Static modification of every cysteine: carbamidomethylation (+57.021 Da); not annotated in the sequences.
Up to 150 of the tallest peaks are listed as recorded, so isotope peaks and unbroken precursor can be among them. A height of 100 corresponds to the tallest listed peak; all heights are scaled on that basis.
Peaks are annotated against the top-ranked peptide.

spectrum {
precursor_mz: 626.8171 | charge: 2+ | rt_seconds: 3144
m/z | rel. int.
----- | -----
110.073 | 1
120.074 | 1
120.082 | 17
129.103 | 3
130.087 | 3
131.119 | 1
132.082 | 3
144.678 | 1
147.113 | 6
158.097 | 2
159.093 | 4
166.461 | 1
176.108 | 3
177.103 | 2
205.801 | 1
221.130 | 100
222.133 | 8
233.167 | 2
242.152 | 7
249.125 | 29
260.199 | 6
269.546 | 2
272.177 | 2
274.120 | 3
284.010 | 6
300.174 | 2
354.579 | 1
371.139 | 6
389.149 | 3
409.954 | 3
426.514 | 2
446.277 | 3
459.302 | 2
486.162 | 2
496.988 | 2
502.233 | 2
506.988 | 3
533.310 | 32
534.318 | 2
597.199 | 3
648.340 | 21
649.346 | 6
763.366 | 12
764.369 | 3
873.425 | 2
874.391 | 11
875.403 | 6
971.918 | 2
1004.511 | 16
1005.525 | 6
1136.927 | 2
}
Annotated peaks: 147.113 [y1 +K], 260.199 [y2 +I], 446.277 [y3 +W], 533.310 [y4 +S], 648.340 [y5 +N[Deamidated]], 763.366 [y6 +D], 1004.511 [y8 +LQ], 249.125 [b2 +TF], 129.103 [y1-H2O], 130.087 [y1-NH3], 873.425 [y7-H2O], 874.391 [y7-NH3], 221.130 [a2], 242.152 [internal-LQ], 272.177 [internal-WI-CO], 274.120 [internal-SW], 300.174 [internal-WI], 371.139 [internal-N[Deamidated]SW-H2O], 389.149 [internal-N[Deamidated]SW], 502.233 [internal-N[Deamidated]SWI], 120.082 [F immonium], 159.093 [W immonium], 222.133 [a2 iso1], 534.318 [y4 iso1], 649.346 [y5 iso1], 764.369 [y6 iso1], 875.403 [y7-NH3 iso1]
Proposed sequence: TFLQDN[Deamidated]SWIK
Est. probability: 99%
Mods: deamidation on N6
Calculated mass: 1251.6136 Da
Intensity explained: 85%
Bond coverage: 7 of 9
From protein: Sciellin (SCEL, O95171)
Residues: 38-47
Organism: Homo sapiens
Observed mass: 1251.620 Da
Stretches of unproven order: T1-F2, L3-Q4

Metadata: The biological material was derived from Homo sapiens. Digestion protease: trypsin. Fragmentation: HCD.